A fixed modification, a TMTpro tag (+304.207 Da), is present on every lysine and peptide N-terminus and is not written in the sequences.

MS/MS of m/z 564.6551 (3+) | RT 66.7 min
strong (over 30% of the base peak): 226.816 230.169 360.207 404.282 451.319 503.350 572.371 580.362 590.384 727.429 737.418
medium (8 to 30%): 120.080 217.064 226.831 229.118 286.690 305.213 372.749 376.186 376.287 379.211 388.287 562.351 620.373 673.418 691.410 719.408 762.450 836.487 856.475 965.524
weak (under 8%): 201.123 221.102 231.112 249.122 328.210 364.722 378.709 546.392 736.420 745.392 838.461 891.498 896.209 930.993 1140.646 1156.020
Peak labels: {"y1+ +K": 451.319, "y2+ +E": 580.362, "y3+ +F": 727.429, "y4+ +E": 856.475, "b1+ +V": 404.282, "b2+ +V": 503.350, "b3+ +S": 590.384, "b4+ +M[Oxidation]": 737.418, "b5+ +V": 836.487, "b6+ +E": 965.524, "y2-H2O+": 562.351, "y4-H2O+": 838.461, "b3-H2O+": 572.371, "b4-CH4SO+": 673.418, "b4-H2O+": 719.408, "a1+": 376.287, "internal VE-CO": 201.123, "internal VE": 229.118, "internal VEF": 376.186, "immonium F": 120.080, "cleaved tag": 305.213}
Top hit: VVSM[Oxidation]VEFEK
Reliability: 0.99
Explained intensity: 68%
Bond coverage: 8 of 8

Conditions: For digestion, trypsin was used. What were the spectra measured on? Orbitrap Fusion Lumos.